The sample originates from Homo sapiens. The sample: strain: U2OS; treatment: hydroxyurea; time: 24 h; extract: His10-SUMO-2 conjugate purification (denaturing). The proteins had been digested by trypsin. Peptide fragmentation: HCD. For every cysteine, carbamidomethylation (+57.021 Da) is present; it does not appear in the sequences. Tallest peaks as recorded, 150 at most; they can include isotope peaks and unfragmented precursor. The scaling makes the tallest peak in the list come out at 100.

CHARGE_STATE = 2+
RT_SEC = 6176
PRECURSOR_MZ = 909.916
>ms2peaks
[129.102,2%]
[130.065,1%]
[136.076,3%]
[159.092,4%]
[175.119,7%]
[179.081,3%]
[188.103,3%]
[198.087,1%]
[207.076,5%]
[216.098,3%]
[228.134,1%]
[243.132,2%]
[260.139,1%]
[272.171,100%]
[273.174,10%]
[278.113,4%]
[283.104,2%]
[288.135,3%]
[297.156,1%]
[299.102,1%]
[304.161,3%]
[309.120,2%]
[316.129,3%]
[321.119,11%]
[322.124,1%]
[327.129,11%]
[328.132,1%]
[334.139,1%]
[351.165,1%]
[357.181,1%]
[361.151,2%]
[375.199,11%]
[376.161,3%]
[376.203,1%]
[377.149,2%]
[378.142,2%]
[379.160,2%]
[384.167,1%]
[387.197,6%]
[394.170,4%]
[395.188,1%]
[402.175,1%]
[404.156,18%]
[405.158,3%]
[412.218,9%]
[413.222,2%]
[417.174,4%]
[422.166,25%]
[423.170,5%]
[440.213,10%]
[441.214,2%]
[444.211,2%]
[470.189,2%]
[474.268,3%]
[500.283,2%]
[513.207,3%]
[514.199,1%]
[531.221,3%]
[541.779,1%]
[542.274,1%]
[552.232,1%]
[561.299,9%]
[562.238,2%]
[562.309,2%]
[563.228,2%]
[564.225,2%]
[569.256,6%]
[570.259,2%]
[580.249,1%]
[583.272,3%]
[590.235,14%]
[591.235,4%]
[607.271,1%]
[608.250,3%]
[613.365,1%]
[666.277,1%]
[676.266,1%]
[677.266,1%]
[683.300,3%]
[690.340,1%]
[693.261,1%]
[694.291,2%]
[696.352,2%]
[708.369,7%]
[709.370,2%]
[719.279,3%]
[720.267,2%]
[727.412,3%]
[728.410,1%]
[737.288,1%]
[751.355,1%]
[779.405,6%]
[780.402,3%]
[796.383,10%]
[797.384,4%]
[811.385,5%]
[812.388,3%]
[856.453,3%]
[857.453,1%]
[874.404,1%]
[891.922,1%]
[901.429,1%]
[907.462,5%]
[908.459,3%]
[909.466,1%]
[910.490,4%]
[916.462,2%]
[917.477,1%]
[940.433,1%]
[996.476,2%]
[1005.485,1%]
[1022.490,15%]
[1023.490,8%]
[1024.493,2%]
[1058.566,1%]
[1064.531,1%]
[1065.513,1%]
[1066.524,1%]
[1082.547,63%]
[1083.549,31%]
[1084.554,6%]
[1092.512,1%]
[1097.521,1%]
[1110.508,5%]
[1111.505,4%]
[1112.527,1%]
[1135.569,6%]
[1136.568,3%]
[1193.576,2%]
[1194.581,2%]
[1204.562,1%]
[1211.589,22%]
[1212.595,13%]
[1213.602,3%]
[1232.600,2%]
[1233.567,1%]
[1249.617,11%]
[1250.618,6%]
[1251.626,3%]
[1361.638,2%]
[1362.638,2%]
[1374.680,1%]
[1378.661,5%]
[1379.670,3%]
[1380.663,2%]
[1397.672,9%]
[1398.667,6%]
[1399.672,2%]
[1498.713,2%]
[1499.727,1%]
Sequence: (carb)-YNTWEPEENILDPR
Confidence in the match: 99%
Alternatives: n/a
PTMs: carbamylation on the N-terminus; Share of listed intensity explained: 62%; Backbone bonds with an ion: 12 of 13; From protein: E3 SUMO-protein ligase CBX4 (CBX4, O00257); Residues: 39-52; Species: Homo sapiens; Observed mass: 1817.817 Da
Interpreted peaks:
| m/z | ion |
|---|---|
| 136.076 | Imm-Y |
| 159.092 | Imm-W |
| 175.119 | y1 |
| 179.081 | a1 |
| 188.103 | int. NT-CO |
| 198.087 | int. NT-H2O |
| 207.076 | b1 |
| 216.098 | int. NT |
| 228.134 | int. NI |
| 260.139 | int. TW-CO |
| 272.171 | y2 |
| 273.174 | y2 M+1 |
| 288.135 | int. TW |
| 316.129 | int. WE |
| 321.119 | b2 |
| 322.124 | b2 M+1 |
| 384.167 | int. NTW-H2O |
| 387.197 | y3 |
| 394.170 | a3 |
| 402.175 | int. NTW |
| 404.156 | b3-H2O |
| 405.158 | b3-H2O M+1 |
| 417.174 | int. TWE |
| 422.166 | b3 |
| 423.170 | b3 M+1 |
| 470.189 | int. PEEN |
| 500.283 | y4 |
| 531.221 | int. NTWE |
| 541.779 | y9^2+ |
| 580.249 | a4 |
| 583.272 | int. PEENI |
| 590.235 | b4-H2O |
| 591.235 | b4-H2O M+1 |
| 608.250 | b4 |
| 613.365 | y5 |
| 696.352 | int. PEENIL |
| 719.279 | b5-H2O |
| 720.267 | b5-NH3 |
| 727.412 | y6 |
| 728.410 | y6 M+1 |
| 737.288 | b5 |
| 856.453 | y7 |
| 857.453 | y7 M+1 |
| 1064.531 | y9-H2O |
| 1065.513 | y9-NH3 |
| 1066.524 | y9-NH3 M+1 |
| 1082.547 | y9 |
| 1083.549 | y9 M+1 |
| 1084.554 | y9 M+2 |
| 1193.576 | y10-H2O |
| 1194.581 | y10-H2O M+1 |
| 1211.589 | y10 |
| 1212.595 | y10 M+1 |
| 1213.602 | y10 M+2 |
| 1397.672 | y11 |
| 1398.667 | y11 M+1 |
| 1399.672 | y11 M+2 |
| 1498.713 | y12 |
| 1499.727 | y12 M+1 |